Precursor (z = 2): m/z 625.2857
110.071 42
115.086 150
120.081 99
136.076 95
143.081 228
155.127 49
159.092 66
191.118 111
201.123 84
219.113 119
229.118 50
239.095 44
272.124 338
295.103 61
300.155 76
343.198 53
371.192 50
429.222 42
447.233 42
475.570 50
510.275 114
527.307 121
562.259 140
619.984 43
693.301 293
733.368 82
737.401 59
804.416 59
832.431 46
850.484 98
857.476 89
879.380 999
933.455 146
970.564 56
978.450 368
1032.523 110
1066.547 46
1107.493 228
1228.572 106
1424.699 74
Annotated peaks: 155.127 y1+, 447.233 y3+, 562.259 y4+, 693.301 y5+, 879.380 y6+, 978.450 y7+, 1107.493 y8+, 143.081 b2+, 272.124 b3+, 371.192 b4+, 429.222 y3-H2O+, 115.086 a2+, 343.198 a4+, 201.123 int. EV-CO, 229.118 int. EV, 300.155 int. AEV, 136.076 Imm-Y, 159.092 Imm-W
First choice: AAEVWMDEYK[Label:13C(6)15N(2)] [0.99]
PTMs: a heavy SILAC label on K10
Monoisotopic mass: 1248.5576 Da
Error: -0.6 ppm
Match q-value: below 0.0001
Residues whose order the peaks leave open: E8-Y9

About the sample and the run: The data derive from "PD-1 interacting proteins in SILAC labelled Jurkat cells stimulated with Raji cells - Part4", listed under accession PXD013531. The sample was taken from Homo sapiens. Sample details: strain: Jurkat T cells with heavy-labelled Raji B cells; material: PD-1-OST affinity-purified complexes from cell lysate; extract: Strep-Tactin affinity purification. The peptides result from digestion with trypsin. The peptides were measured on Orbitrap Fusion Lumos. Where isotope peaks gave a fragment's charge, it was converted to its singly charged m/z.